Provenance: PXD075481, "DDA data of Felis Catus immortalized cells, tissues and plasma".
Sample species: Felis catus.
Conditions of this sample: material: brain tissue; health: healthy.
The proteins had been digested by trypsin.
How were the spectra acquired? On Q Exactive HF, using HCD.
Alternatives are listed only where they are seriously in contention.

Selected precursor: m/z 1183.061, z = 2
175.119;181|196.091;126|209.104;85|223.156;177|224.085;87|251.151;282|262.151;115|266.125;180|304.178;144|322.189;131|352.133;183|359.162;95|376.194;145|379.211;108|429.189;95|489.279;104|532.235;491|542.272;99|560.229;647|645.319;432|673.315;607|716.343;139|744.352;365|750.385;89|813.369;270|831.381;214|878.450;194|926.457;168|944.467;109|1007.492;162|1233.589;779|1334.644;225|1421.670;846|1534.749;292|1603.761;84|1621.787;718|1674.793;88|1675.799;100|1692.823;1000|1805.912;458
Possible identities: {"MYGAHLASISTPEEQNFINSR": "confident"}
PTMs: none
Elemental formula: C102H157N29O34S
Calculated monoisotopic mass: 2364.1168 Da
Intensity explained: 93%
Observed mass: 2364.107 Da
Ions assigned:
175.12 y1
209.10 int AH
223.16 int HL-CO
251.15 int HL
262.15 y2
266.13 int GAH
322.19 int AHL
352.13 b3
376.19 y3
379.21 int GAHL
429.19 int YGAH
489.28 y4
532.24 a5
560.23 b5
645.32 a6
673.32 b6
744.35 b7
750.39 y6
813.37 b8-H2O
831.38 b8
878.45 y7
926.46 b9-H2O
944.47 b9
1007.49 y8
1233.59 y10
1334.64 y11
1421.67 y12
1534.75 y13
1603.76 y14-H2O
1621.79 y14
1675.80 y15-NH3
1692.82 y15
1805.91 y16